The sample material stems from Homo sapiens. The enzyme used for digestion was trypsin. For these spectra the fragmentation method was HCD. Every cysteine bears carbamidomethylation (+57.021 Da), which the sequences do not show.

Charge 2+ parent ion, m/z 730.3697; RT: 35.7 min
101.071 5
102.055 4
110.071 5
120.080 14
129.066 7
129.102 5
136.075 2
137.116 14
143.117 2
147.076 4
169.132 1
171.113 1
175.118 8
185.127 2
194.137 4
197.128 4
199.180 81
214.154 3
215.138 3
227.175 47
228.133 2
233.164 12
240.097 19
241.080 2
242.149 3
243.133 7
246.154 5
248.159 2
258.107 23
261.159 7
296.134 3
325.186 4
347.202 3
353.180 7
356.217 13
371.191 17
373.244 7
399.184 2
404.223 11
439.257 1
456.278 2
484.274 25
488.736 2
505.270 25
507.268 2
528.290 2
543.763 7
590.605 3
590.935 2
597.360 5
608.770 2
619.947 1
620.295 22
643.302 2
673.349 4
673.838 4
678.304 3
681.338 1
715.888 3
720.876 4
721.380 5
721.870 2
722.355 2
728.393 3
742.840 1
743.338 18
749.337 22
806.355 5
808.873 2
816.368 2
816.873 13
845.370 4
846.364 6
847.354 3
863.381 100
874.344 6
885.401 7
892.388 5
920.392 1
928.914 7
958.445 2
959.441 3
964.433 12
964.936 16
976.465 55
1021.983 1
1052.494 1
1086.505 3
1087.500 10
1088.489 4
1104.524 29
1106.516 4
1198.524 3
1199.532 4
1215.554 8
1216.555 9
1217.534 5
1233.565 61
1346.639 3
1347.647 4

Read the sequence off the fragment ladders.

The neutral mass is 1458.725 Da for the 2+ precursor at m/z 730.3697.

In the y series, reading runs from the C-terminus and begins at water plus a proton (19.018):
y1 175.118: +156.100 = R
y2 246.154: +71.036 = A
y3 347.202: +101.048 = T
y4 404.223: +57.021 = G
y5 505.270: +101.047 = T
y6 620.295: +115.025 = D
y7 749.337: +129.042 = E
y8 863.381: +114.044 = N
y9 976.465: +113.084 = L/I
y10 1104.524: +128.059 = Q
y11 1233.565: +129.041 = E
y12 1346.639: +113.074 = L/I
Step from the final y ion to the whole peptide (MH+): 113.09 = L/I

b ions: N-terminus first, starting mass one proton (1.007):
b2 227.175: +226.168 = tentatively L/I + L/I
b3 356.217: +129.042 = E
b4 484.274: +128.057 = Q
b5 597.360: +113.086 = L/I

The peptide in the match is IIEQINEDTGTAR, at 1458.731 Da by calculation. Note that the steps do not separate L from I.

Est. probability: 0.99
Matched peaks: {"175.12": "y1 +R", "246.15": "y2 +A", "347.20": "y3 +T", "404.22": "y4 +G", "505.27": "y5 +T", "620.30": "y6 +D", "749.34": "y7 +E", "863.38": "y8 +N", "976.47": "y9 +I", "488.74": "y9(2+)", "1104.52": "y10 +Q", "1233.57": "y11 +E", "1346.64": "y12 +I", "227.18": "b2 +II", "356.22": "b3 +E", "484.27": "b4 +Q", "597.36": "b5 +I", "845.37": "y8-H2O", "958.45": "y9-H2O", "959.44": "y9-NH3", "1086.51": "y10-H2O", "1087.50": "y10-NH3", "543.76": "y10-H2O(2+)", "1215.55": "y11-H2O", "608.77": "y11-NH3(2+)", "199.18": "a2", "456.28": "a4", "214.15": "QI-CO internal", "215.14": "IE-CO internal", "228.13": "IN internal", "240.10": "EQ-H2O internal", "242.15": "QI internal", "243.13": "IE internal", "258.11": "EQ internal", "353.18": "IEQ-H2O internal", "371.19": "IEQ internal", "101.07": "imm Q", "102.06": "imm E", "1216.56": "y11-H2O M+1", "1347.65": "y12 M+1"}